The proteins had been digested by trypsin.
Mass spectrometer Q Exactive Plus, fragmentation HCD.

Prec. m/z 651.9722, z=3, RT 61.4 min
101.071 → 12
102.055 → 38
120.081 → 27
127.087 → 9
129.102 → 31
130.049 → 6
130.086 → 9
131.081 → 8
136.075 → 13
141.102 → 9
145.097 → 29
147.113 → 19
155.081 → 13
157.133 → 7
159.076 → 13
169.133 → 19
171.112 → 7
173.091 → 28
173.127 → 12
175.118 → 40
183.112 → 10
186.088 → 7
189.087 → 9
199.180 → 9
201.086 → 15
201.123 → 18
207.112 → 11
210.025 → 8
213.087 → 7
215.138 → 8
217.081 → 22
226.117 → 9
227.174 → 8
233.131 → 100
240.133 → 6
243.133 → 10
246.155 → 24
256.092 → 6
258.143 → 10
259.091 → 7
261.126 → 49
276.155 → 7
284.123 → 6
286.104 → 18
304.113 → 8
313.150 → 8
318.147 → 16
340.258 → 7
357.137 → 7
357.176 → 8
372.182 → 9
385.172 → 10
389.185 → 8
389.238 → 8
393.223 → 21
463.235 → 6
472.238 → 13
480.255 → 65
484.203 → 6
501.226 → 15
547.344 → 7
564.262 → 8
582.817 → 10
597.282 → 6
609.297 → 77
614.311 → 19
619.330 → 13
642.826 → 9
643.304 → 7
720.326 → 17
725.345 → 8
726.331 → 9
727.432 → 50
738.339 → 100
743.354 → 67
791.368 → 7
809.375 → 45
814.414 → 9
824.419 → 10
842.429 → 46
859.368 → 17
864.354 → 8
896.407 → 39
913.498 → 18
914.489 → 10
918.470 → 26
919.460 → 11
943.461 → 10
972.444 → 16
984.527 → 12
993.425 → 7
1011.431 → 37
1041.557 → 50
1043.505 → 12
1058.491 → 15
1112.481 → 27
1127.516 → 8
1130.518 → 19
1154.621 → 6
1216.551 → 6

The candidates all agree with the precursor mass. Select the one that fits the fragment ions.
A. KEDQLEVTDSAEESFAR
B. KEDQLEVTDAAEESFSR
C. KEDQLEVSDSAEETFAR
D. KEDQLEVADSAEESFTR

KEDQLEVTDSAEESFAR, option A. The number of matched b and y ions is 21 for A, 15 for B, 11 for C and 9 for D.

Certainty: 99%
Fragment ions:
mz,ion
175.118,y1
246.155,y2
393.223,y3
480.255,y4
609.297,y5
738.339,y6
809.375,y7
896.407,y8
1011.431,y9
1112.481,y10
791.368,y14 2+
258.143,b2
501.226,b4
614.311,b5
743.354,b6
372.182,b6 2+
842.429,b7
943.461,b8
472.238,b8 2+
1058.491,b9
1216.551,b11
720.326,y6-H2O
993.425,y9-H2O
240.133,b2-H2O
484.203,b4-NH3
597.282,b5-NH3
725.345,b6-H2O
726.331,b6-NH3
824.419,b7-H2O
1127.516,b10-H2O
564.262,b10-H2O 2+
131.081,int(SA-CO)
159.076,int(SA)
173.091,int(AE-CO)
173.127,int(VT-CO)
183.112,int(VT-H2O)
189.087,int(TD-CO)
201.086,int(AE)
201.123,int(VT)
215.138,int(LE-CO)
217.081,int(TD)
243.133,int(LE)
259.091,int(EE)
286.104,int(TDS-H2O)
304.113,int(TDS)
357.176,int(DQL)
101.071,immonium Q
102.055,immonium E
120.081,immonium F
Probable co-eluting peptide: M(ox)LGAADPQLLEK, charge 2, m/z 651.34; its peaks: y1 147.113, b2 261.126, y2 276.155, b3 318.147, b4 389.185, y3 389.238, y6 727.432, y8 913.498, y9 984.527, y10 1041.557